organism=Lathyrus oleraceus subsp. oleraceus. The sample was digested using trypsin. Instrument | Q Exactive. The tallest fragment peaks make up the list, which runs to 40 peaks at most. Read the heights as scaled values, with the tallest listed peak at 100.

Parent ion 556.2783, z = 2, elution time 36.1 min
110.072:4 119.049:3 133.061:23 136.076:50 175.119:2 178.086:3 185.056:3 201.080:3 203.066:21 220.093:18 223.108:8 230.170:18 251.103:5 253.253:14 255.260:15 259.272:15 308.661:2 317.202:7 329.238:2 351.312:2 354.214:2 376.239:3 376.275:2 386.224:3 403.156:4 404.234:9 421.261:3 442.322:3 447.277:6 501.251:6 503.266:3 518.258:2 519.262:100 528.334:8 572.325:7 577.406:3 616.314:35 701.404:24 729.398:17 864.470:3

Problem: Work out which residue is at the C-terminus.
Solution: Asparagine, i.e. N.

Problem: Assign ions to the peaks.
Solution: y1 +N 133.06 | y2 +S 220.09 | b1 +(tmt)-S 317.20 | b2 +S 404.23 | b3 +D 519.26 | b4 +P 616.31 | b5 +I 729.40 | y2-NH3 203.07 | b2-H2O 386.22 | b3-H2O 501.25 | a2 376.24 | a5 701.40 | int. YS-CO 223.11 | int. YS 251.10 | Imm-Y 136.08 | intact tag 230.17

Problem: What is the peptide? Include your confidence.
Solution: (tmt)-SSDPIYSN
Chance of being right: 99%

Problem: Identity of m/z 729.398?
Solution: Identity of m/z 729.398: b5 - the first 5 residues (SSDPI), charge 1+.

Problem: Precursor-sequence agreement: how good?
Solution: +2.2 ppm, based on a calculated m/z of 556.2771.

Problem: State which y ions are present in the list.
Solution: y1 and y2.

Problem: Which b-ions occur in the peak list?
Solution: b1, b2, b3, b4 and b5.